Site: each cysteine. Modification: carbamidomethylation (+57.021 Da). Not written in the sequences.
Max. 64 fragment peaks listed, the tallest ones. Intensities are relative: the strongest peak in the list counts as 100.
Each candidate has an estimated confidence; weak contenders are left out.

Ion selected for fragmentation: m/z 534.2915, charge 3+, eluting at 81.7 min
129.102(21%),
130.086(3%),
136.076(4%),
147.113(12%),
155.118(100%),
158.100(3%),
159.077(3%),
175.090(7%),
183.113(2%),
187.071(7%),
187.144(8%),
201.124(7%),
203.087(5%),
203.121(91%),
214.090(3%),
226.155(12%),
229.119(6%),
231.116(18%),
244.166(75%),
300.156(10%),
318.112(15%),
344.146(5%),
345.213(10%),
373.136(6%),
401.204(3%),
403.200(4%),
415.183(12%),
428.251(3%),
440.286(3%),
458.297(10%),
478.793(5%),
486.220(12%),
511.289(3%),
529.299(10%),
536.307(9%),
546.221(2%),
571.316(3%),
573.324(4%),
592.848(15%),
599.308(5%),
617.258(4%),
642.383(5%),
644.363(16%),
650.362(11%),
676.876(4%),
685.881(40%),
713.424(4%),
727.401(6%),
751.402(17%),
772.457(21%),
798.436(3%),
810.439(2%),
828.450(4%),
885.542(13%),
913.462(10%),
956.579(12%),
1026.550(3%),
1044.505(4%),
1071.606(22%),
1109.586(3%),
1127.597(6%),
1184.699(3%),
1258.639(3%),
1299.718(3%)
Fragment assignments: 147.11 [y1] | 244.17 [y2] | 345.21 [y3] | 458.30 [y4] | 573.32 [y5] | 644.36 [y6] | 772.46 [y7] | 885.54 [y8] | 956.58 [y9] | 478.79 [y9²⁺] | 1071.61 [y10] | 536.31 [y10²⁺] | 1184.70 [y11] | 592.85 [y11²⁺] | 1299.72 [y12] | 650.36 [y12²⁺] | 685.88 [y13²⁺] | 751.40 [y14²⁺] | 231.12 [b2] | 129.10 [y1-H2O] | 130.09 [y1-NH3] | 226.16 [y2-H2O] | 440.29 [y4-H2O] | 676.88 [y13-H2O²⁺] | 203.12 [a2] | 159.08 [int AD-CO] | 175.09 [int MA-CO] | 187.07 [int AD] | 201.12 [int DI-CO] | 203.09 [int MA] | 229.12 [int DI] | 300.16 [int ADI] | 318.11 [int MAD] | 344.15 [int DID] | 401.20 [int ADIT] | 415.18 [int ADID] | 428.25 [int DALK]
Leading candidate: VMADIDALKADITPK (firm)
Mods: none | Chemical formula: C70H121N17O23S | Calculated mass: 1599.8542 Da | Precursor mass error: -1.0 ppm | Bond coverage: 14 of 14 | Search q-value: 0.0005 | Organism: Dicentrarchus labrax | Observed mass: 1599.853 Da | Specificity: one end was not made by the enzyme

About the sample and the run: The sample originates from Dicentrarchus labrax. Sample conditions: material: blood serum. enzyme=trypsin. Instrument | Orbitrap Exploris 480.